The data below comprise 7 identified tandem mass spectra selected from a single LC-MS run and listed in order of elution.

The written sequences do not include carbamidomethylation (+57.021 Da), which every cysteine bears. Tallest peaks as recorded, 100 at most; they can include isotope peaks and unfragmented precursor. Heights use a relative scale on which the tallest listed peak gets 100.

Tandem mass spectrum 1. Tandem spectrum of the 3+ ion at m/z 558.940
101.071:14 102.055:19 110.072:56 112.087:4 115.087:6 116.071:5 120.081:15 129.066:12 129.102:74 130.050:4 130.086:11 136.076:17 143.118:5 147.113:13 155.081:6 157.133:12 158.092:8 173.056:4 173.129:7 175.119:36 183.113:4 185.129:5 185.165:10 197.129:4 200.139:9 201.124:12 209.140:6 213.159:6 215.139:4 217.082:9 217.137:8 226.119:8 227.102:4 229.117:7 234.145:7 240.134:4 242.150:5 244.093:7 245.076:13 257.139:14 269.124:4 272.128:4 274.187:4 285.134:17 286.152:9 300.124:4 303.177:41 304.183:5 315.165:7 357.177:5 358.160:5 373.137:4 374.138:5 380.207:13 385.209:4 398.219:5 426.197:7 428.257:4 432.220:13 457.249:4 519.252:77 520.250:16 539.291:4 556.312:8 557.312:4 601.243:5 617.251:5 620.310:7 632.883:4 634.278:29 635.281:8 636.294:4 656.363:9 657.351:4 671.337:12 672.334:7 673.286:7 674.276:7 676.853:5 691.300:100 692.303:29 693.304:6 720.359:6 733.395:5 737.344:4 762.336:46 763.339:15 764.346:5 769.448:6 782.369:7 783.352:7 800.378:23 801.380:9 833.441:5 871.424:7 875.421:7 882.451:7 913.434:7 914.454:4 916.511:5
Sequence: AKDLQDELAGN(+0.98)SEQR
Match confidence: fairly high, 90%
Share of listed intensity explained: 59%
Bonds covered: 12 of 14
Labelled peaks: 101.071 = immonium Q | 102.055 = immonium E | 112.087 = immonium R-NH3 | 129.066 = int AG | 157.133 = int LA-CO | 158.092 = y_1-NH3 | 173.056 = int GN(+0.98) | 175.119 = y_1 | 183.113 = b_2-NH3 | 185.129 = int LA | 200.139 = b_2 | 201.124 = int DL-CO | 217.082 = int SE | 229.117 = int DL | 242.150 = int LQ | 244.093 = int QD | 245.076 = int DE | 286.152 = y_2-NH3 | 303.177 = y_2 | 304.183 = y_2 M+1 | 315.165 = b_3 | 357.177 = int DLQ | 358.160 = int DEL | 373.137 = int QDE | 432.220 = y_3 | 519.252 = y_4 | 556.312 = b_5 | 557.312 = b_5 M+1 | 617.251 = y_5-NH3 | 634.278 = y_5 | 635.281 = y_5 M+1 | 671.337 = b_6 | 672.334 = b_6 M+1 | 673.286 = y_6-H2O | 674.276 = y_6-NH3 | 691.300 = y_6 | 692.303 = y_6 M+1 | 693.304 = y_6 M+2 | 762.336 = y_7 | 763.339 = y_7 M+1 | 764.346 = y_7 M+2 | 782.369 = b_7-H2O | 783.352 = b_7-NH3 | 800.378 = b_7 | 801.380 = b_7 M+1 | 875.421 = y_8

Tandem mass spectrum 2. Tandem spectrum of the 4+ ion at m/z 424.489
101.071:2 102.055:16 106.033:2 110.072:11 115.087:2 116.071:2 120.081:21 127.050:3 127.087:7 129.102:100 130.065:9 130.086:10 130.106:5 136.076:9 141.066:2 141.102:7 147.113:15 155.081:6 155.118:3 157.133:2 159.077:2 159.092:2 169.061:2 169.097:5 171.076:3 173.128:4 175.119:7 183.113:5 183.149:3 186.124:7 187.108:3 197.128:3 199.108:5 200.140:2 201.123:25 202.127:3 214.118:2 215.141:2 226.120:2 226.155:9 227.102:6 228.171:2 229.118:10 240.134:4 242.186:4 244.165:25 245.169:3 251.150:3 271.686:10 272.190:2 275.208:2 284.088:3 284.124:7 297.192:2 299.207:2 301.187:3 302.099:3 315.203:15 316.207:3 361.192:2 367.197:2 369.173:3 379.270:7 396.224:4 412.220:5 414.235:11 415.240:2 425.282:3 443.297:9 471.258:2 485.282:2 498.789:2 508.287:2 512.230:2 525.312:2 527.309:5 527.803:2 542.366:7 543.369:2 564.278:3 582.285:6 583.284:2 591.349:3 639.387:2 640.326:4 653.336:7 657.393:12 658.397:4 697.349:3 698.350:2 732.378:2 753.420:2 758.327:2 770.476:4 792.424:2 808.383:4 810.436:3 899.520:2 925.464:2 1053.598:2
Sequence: VEGDLKGPEIDVKAPK
Match confidence: high, 99%
Share of listed intensity explained: 58%
Bonds covered: 12 of 15
Labelled peaks: 102.055 = immonium E | 129.102 = y_1-H2O | 130.086 = y_1-NH3 | 130.106 = y_1-H2O M+1 | 147.113 = y_1 | 201.123 = a_2 | 202.127 = a_2 M+1 | 226.155 = y_2-H2O | 229.118 = b_2 | 244.165 = y_2 | 245.169 = y_2 M+1 | 271.686 = y_5^2+ | 272.190 = y_5^2+ M+1 | 284.088 = int EGD-H2O | 284.124 = int GPE | 297.192 = y_3-H2O | 299.207 = int LKG | 302.099 = int EGD | 315.203 = y_3 | 316.207 = y_3 M+1 | 412.220 = int KGPE | 414.235 = int GDLK | 415.240 = int GDLK M+1 | 443.297 = y_4 | 498.789 = y_9^2+ | 542.366 = y_5 | 543.369 = y_5 M+1 | 591.349 = y_11^2+ | 639.387 = y_6-H2O | 657.393 = y_6 | 658.397 = y_6 M+1 | 770.476 = y_7 | 899.520 = y_8 | 925.464 = b_9 | 1053.598 = y_10

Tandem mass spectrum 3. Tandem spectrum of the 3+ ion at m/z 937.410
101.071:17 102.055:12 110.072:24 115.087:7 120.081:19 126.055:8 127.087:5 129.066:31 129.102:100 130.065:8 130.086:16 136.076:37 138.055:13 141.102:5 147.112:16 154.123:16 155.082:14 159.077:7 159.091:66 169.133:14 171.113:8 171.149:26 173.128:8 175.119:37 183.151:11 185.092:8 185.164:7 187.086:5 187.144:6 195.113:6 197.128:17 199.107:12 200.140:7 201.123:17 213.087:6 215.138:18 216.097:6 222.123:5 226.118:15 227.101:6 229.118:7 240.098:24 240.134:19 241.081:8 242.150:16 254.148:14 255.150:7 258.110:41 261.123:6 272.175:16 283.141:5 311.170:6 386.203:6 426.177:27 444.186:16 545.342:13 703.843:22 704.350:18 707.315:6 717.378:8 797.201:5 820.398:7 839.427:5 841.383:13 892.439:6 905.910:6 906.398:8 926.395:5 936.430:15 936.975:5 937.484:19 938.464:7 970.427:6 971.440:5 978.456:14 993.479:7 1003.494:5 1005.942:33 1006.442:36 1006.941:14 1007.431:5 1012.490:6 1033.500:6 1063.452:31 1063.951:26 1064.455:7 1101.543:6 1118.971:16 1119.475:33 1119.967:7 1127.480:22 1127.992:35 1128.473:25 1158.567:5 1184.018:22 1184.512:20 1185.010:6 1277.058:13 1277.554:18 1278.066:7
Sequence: EQWIQDAEECDRAGSVATCQAVMR
Match confidence: fairly high, 90%
Share of listed intensity explained: 42%
Bonds covered: 10 of 23
Labelled peaks: 101.071 = immonium Q | 102.055 = a_1 | 159.091 = immonium W | 175.119 = y_1 | 216.097 = int AGS | 240.098 = b_2-H2O | 241.081 = b_2-NH3 | 258.110 = b_2 | 426.177 = b_3-H2O | 444.186 = b_3 | 703.843 = y_13^2+ | 704.350 = y_13^2+ M+1 | 841.383 = y_15^2+ | 905.910 = y_16^2+ | 970.427 = y_17^2+ | 1005.942 = y_18^2+ | 1006.442 = y_18^2+ M+1 | 1006.941 = y_18^2+ M+2 | 1063.452 = y_19^2+ | 1063.951 = y_19^2+ M+1 | 1064.455 = y_19^2+ M+2 | 1118.971 = y_20-NH3^2+ | 1119.475 = y_20-NH3^2+ M+1 | 1119.967 = y_20-NH3^2+ M+2 | 1127.480 = y_20^2+ | 1184.018 = y_21^2+ | 1184.512 = y_21^2+ M+1 | 1185.010 = y_21^2+ M+2 | 1277.058 = y_22^2+ | 1277.554 = y_22^2+ M+1 | 1278.066 = y_22^2+ M+2

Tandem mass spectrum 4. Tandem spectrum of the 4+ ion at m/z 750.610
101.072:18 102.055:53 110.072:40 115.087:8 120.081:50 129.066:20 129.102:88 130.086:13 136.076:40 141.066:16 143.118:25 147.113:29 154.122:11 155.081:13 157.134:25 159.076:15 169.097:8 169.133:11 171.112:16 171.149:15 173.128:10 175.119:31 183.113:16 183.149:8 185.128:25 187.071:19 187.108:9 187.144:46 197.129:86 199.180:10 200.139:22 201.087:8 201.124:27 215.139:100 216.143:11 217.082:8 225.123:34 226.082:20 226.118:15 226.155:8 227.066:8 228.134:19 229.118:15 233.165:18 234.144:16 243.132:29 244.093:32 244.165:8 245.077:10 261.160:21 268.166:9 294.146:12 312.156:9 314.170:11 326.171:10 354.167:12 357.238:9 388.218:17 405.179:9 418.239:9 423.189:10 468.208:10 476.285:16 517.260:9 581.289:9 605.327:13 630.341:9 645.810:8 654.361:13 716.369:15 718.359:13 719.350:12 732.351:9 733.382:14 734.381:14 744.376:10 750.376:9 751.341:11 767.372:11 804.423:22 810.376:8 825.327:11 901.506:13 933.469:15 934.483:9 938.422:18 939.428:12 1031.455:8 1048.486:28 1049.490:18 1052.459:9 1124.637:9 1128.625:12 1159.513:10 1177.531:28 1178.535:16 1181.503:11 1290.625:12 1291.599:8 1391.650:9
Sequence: ELENIEEHQSVDIATLEDEAQENKSK at M+1
Match confidence: fairly high, 90%
Share of listed intensity explained: 39%
Bonds covered: 12 of 25
Labelled peaks: 101.072 = immonium Q | 102.055 = a_1 | 110.072 = immonium H | 129.102 = y_1-H2O | 130.086 = y_1-NH3 | 147.113 = y_1 | 215.139 = a_2 | 216.143 = a_2 M+1 | 225.123 = b_2-H2O | 234.144 = y_2 | 243.132 = b_2 | 354.167 = b_3-H2O | 468.208 = b_4-H2O | 476.285 = y_4 | 581.289 = b_5-H2O | 605.327 = y_5 | 645.810 = y_11^2+ | 716.369 = y_6-NH3 | 733.382 = y_6 | 734.381 = y_6 M+1 | 804.423 = y_7 | 933.469 = y_8 | 1031.455 = y_9-NH3 | 1048.486 = y_9 | 1049.490 = y_9 M+1 | 1159.513 = y_10-H2O | 1177.531 = y_10 | 1178.535 = y_10 M+1 | 1290.625 = y_11 | 1291.599 = b_11-NH3 | 1391.650 = y_12

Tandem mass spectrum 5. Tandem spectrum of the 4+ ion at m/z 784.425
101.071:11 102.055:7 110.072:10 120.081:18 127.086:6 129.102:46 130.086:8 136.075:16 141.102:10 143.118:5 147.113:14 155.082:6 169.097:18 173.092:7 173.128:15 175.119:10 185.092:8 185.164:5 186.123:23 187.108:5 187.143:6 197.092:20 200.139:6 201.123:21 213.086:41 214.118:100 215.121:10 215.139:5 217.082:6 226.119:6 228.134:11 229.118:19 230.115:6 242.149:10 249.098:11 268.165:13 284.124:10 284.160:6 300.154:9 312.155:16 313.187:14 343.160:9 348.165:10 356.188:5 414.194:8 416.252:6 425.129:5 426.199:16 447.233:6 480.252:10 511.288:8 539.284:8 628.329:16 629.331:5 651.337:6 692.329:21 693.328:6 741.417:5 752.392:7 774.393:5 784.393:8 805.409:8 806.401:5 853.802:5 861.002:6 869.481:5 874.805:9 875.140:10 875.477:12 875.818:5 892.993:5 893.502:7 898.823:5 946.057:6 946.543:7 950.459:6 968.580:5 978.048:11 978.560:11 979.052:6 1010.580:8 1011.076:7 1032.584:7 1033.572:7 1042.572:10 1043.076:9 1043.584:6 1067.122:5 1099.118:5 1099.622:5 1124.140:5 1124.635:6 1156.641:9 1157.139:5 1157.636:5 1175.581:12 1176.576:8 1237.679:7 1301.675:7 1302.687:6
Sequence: VNVEAPDVNLEGLGGKLKGPDVKLPDM(+15.99)SVK
Match confidence: high, 99%
Share of listed intensity explained: 57%
Bonds covered: 13 of 29
Labelled peaks: 102.055 = immonium E | 129.102 = y_1-H2O | 130.086 = y_1-NH3 | 147.113 = y_1 | 186.123 = a_2 | 197.092 = b_2-NH3 | 214.118 = b_2 | 215.121 = b_2 M+1 | 228.134 = int GLG | 284.124 = int APD | 300.154 = int VEA | 312.155 = int PDV | 313.187 = b_3 | 343.160 = int NVE | 416.252 = y_4-CH4SO | 426.199 = int PDVN | 480.252 = y_4 | 539.284 = int PDVNL | 628.329 = y_6-CH4SO | 629.331 = y_6-CH4SO M+1 | 651.337 = y_12^2+ | 692.329 = y_6 | 693.328 = y_6 M+1 | 741.417 = y_7-CH4SO | 805.409 = y_7 | 806.401 = b_8-H2O | 861.002 = y_17-CH4SO^2+ | 874.805 = y_25^3+ | 875.140 = y_25^3+ M+1 | 875.477 = y_25^3+ M+2 | 875.818 = y_25^3+ M+3 | 892.993 = y_17^2+ | 893.502 = y_17^2+ M+1 | 946.057 = y_19-CH4SO^2+ | 968.580 = y_9-CH4SO | 978.048 = y_19^2+ | 1010.580 = y_20-CH4SO^2+ | 1011.076 = y_20-CH4SO^2+ M+1 | 1032.584 = y_9 | 1033.572 = y_20-H2O^2+ | 1042.572 = y_20^2+ | 1043.076 = y_20^2+ M+1 | 1043.584 = y_20^2+ M+2 | 1067.122 = y_21-CH4SO^2+ | 1099.118 = y_21^2+ | 1099.622 = y_21^2+ M+1 | 1156.641 = b_23-H2O^2+ | 1157.139 = b_23-H2O^2+ M+1 | 1157.636 = b_23-H2O^2+ M+2 | 1237.679 = y_12-CH4SO | 1301.675 = y_12 | 1302.687 = y_12 M+1

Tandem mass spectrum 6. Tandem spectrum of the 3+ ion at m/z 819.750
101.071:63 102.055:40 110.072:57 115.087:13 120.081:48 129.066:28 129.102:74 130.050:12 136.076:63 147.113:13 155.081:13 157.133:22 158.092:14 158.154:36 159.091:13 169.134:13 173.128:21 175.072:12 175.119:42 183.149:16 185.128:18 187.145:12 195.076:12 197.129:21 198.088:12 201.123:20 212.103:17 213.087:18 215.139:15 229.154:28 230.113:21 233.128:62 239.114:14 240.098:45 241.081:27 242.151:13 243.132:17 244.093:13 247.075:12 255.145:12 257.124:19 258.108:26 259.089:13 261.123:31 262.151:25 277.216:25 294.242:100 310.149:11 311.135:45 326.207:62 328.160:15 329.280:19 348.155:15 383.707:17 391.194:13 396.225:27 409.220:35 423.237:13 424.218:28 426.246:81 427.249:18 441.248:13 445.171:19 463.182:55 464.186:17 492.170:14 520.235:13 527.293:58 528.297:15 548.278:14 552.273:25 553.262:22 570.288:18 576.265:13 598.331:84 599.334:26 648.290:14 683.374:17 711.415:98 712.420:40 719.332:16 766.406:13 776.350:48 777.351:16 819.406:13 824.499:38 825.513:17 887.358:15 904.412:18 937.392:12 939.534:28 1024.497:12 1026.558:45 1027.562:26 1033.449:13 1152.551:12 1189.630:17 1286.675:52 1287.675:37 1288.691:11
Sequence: QQAIELTQEEPYSDIIATPGPR at M+1
Match confidence: fairly high, 90%
Share of listed intensity explained: 60%
Bonds covered: 15 of 21
Labelled peaks: 101.071 = a_1 | 102.055 = immonium E | 136.076 = immonium Y | 155.081 = int PG | 157.133 = int AI-CO | 158.092 = y_1-NH3 | 175.119 = y_1 | 185.128 = int AI | 187.145 = int LT-CO | 197.129 = int LT-H2O | 212.103 = int TQ-H2O | 215.139 = int LT | 230.113 = int TQ | 233.128 = int PY-CO | 239.114 = b_2-H2O | 240.098 = b_2-NH3 | 243.132 = int IE | 255.145 = y_2-NH3 | 257.124 = b_2 | 258.108 = int QE | 261.123 = int PY | 310.149 = b_3-H2O | 311.135 = b_3-NH3 | 328.160 = b_3 | 348.155 = int PYS | 409.220 = y_4-NH3 | 423.237 = b_4-H2O | 424.218 = b_4-NH3 | 426.246 = y_4 | 427.249 = y_4 M+1 | 441.248 = b_4 | 463.182 = int PYSD | 464.186 = int PYSD M+1 | 527.293 = y_5 | 528.297 = y_5 M+1 | 552.273 = b_5-H2O | 553.262 = b_5-NH3 | 570.288 = b_5 | 576.265 = int PYSDI | 598.331 = y_6 | 599.334 = y_6 M+1 | 683.374 = b_6 | 711.415 = y_7 | 712.420 = y_7 M+1 | 766.406 = b_7-H2O | 824.499 = y_8 | 939.534 = y_9 | 1024.497 = b_9-NH3 | 1026.558 = y_10 | 1027.562 = y_10 M+1 | 1152.551 = b_10-H2O | 1189.630 = y_11 | 1286.675 = y_12 | 1287.675 = y_12 M+1

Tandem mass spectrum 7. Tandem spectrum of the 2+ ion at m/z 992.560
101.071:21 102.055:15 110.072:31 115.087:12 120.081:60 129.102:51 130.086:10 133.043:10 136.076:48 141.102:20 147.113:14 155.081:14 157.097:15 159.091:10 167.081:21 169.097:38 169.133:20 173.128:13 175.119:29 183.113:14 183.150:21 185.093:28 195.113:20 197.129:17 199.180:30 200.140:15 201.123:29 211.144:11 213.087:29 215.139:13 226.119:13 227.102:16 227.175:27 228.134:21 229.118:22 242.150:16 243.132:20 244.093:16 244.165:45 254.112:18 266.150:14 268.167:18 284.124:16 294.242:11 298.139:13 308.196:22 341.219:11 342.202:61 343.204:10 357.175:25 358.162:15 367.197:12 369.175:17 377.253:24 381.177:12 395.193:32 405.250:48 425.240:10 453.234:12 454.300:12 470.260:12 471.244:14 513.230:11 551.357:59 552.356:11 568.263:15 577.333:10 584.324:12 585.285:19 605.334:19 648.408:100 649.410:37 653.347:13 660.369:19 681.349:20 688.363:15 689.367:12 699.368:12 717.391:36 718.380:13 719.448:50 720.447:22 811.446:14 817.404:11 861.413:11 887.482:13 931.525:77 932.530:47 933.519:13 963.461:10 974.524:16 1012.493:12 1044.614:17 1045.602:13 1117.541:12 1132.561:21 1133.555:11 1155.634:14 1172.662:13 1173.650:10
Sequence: LLDLENIQIPDAPPPIPK at M+1
Match confidence: fairly high, 85%
Share of listed intensity explained: 45%
Bonds covered: 12 of 17
Labelled peaks: 101.071 = immonium Q | 102.055 = immonium E | 129.102 = y_1-H2O | 130.086 = y_1-NH3 | 147.113 = y_1 | 199.180 = a_2 | 227.175 = b_2 | 244.165 = y_2 | 266.150 = int APP | 284.124 = int PDA | 308.196 = int PPI | 342.202 = b_3 | 343.204 = b_3 M+1 | 357.175 = int LEN | 358.162 = int DLE | 381.177 = int PDAP | 405.250 = int PPPI | 454.300 = y_4 | 470.260 = int LENI | 471.244 = int LDLE | 551.357 = y_5 | 552.356 = y_5 M+1 | 584.324 = b_5 | 648.408 = y_6 | 649.410 = y_6 M+1 | 681.349 = b_6-NH3 | 719.448 = y_7 | 720.447 = y_7 M+1 | 811.446 = b_7 | 931.525 = y_9 | 932.530 = y_9 M+1 | 1044.614 = y_10 | 1155.634 = y_11-NH3 | 1172.662 = y_11

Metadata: Source species: Homo sapiens. Sample conditions: material: peripheral blood mononuclear cells; treatment: inflammatory stimulation; extract: nuclear proteins; method: Q Exactive LC-MS/MS. Digestion: trypsin. Fragmentation type: HCD.